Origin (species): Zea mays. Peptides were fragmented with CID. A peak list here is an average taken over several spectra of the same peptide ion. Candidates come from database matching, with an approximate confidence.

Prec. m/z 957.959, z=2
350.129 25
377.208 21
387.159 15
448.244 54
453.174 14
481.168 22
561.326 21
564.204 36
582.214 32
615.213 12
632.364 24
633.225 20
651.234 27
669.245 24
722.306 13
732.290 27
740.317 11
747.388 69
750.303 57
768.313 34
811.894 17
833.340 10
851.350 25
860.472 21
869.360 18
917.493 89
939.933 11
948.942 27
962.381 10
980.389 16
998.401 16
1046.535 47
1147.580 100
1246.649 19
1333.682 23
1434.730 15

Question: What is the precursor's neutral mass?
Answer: 1913.903 Da, calculated as (m/z − 1.00728) × 2.

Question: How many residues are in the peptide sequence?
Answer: Its length is 18 residues.

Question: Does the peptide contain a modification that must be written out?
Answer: None to report.

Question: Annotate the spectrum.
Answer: y3 (377.208) | y4 (448.244) | y5 (561.326) | y6 (632.364) | y7 (747.388) | y8 (860.472) | y9 (917.493) | y10 (1046.535) | y11 (1147.580) | y12 (1246.649) | y13 (1333.682) | y14 (1434.730) | y16^2 (811.894) | b3 (350.129) | b4 (481.168) | b5 (582.214) | b6 (669.245) | b7 (768.313) | b8 (869.360) | b9 (998.401) | b5-18 (564.204) | b6-18 (651.234) | b7-18 (750.303) | b8-18 (851.350) | b9-18 (980.389) | a4 (453.174) | a7 (740.317) | prec-18^2 (948.942)

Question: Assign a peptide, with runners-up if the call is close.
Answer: EYGMTSVTEGIDAIATTR
Probability correct: 99%